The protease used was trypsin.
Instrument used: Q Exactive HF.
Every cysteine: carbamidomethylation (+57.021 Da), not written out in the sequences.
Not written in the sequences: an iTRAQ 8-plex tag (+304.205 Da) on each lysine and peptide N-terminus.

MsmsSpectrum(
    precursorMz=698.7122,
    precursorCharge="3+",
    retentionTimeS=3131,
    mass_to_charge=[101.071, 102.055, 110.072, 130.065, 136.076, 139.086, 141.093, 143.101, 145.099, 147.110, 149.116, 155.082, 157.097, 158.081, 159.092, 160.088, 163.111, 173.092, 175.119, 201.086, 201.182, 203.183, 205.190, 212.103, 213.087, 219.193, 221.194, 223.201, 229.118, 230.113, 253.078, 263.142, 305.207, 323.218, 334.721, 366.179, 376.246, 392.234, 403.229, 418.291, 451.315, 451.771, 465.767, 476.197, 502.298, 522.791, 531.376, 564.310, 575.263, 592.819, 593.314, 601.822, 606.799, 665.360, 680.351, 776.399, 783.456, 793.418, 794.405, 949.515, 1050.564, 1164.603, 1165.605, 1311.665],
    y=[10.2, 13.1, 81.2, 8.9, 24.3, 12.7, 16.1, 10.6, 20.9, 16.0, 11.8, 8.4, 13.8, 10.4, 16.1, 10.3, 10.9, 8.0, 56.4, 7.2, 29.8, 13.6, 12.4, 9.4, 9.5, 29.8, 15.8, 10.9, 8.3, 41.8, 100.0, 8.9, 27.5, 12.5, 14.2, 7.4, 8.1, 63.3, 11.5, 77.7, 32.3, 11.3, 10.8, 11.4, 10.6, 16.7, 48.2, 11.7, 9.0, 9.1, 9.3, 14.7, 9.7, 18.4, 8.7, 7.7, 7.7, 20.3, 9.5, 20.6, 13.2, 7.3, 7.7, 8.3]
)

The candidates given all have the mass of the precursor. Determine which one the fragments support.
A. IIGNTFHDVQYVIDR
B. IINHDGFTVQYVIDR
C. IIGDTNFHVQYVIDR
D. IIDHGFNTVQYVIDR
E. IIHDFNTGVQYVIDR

E fits best.

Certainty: 0.99
Explained peaks: imm(Q) = 101.07, imm(H) = 110.07, imm(Y) = 136.08, GV internal = 157.10, y1 = 175.12, ID internal = 229.12, b3++ = 334.72, IHD internal = 366.18, b4++ = 392.23, y3 = 403.23, b1 = 418.29, b5++ = 465.77, y4 = 502.30, b6++ = 522.79, b2 = 531.38, b7-H2O++ = 564.31, b8-H2O++ = 592.82, b8-NH3++ = 593.31, b8++ = 601.82, y5 = 665.36, y6-NH3 = 776.40, b4 = 783.46, y6 = 793.42, y8 = 949.52, y9 = 1050.56, y10 = 1164.60, y10 isotope = 1165.61, y11 = 1311.67